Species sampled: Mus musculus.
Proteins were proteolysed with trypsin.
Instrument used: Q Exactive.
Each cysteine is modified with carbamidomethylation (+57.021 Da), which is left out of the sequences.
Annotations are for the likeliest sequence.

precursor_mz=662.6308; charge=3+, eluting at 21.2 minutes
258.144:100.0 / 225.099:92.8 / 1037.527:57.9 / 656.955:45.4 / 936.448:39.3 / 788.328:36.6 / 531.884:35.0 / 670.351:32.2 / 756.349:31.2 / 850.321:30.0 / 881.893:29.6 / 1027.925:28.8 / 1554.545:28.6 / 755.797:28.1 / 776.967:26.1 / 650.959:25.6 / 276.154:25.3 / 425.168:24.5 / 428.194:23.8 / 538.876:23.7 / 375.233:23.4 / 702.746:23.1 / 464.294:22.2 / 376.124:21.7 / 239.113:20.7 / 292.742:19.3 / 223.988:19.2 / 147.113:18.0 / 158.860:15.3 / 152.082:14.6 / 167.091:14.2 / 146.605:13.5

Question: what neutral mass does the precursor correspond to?
1984.871 Da; that is (m/z − 1.00728) times 3.

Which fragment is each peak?
y1 +K: 147.113
y2 +E: 276.154
y6: 670.351
y8 +HE: 936.448
y13^2: 756.349
b2 +HS: 225.099
b7: 850.321
b13^2: 755.797
y2-H2O: 258.144
p-NH3^3: 656.955
int(TH): 239.113
int(SSYS): 425.168

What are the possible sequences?
HSSYSCQVTHEGHTVEK, confident

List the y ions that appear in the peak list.
y1, y2, y6, y8 and y13.